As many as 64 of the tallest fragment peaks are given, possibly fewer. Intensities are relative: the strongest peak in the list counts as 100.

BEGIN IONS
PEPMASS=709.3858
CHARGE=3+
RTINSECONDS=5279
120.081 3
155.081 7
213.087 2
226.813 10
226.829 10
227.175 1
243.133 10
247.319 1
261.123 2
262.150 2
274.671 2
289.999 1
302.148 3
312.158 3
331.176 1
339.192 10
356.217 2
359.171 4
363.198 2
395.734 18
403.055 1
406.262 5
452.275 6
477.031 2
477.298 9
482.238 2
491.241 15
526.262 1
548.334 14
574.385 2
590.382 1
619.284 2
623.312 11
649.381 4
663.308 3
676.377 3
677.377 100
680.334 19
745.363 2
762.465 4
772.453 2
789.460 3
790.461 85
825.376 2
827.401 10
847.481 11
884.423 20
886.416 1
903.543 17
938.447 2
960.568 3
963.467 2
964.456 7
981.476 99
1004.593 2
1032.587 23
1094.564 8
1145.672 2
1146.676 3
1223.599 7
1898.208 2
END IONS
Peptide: [TMTpro]-TAAELLELPGFGPYTSR - 99%
Mods: a TMTpro tag on the N-terminus
Theoretical neutral mass: 2125.1380 Da
Precursor error: -1.1 ppm
Cleavages seen: 15 of 16
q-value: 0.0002
Source protein: Adenine DNA glycosylase (mutY, Q6MHU9)
Residues: 113-129
Taxon: Bdellovibrio bacteriovorus
Neutral mass: 2125.136 Da
Ions assigned: y2 (262.150), y3 (363.198), y4 (526.262), y5 (623.312), y5++ (312.158), y6 (680.334), y7 (827.401), y8 (884.423), y9 (981.476), y9++ (491.241), y10 (1094.564), y11 (1223.599), b1 (406.262), b2 (477.298), b3 (548.334), b4 (677.377), b5 (790.461), b6 (903.543), b7 (1032.587), b8 (1145.672), y6-NH3 (663.308), y9-H2O (963.467), y9-NH3 (964.456), y9-H2O++ (482.238), b5-H2O (772.453), a4 (649.381), a5 (762.465), a7 (1004.593), PG internal (155.081), LL internal (227.175), EL internal (243.133), PY internal (261.123), PGF internal (302.148), ELL internal (356.217), PGFG internal (359.171), PGFGPY internal (619.284), imm. F (120.081), b8 M+1 (1146.676)

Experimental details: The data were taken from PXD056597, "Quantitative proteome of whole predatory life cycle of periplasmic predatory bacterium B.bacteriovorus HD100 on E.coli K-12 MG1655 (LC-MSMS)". The sample was taken from Bdellovibrio bacteriovorus HD100. Conditions of this sample: strain: HD100 and K-12 MG1655; material: cell pellet; genotype: wild type; medium: Ca/HEPES buffer. The enzyme used for digestion was trypsin. Data acquired on Orbitrap Fusion Lumos.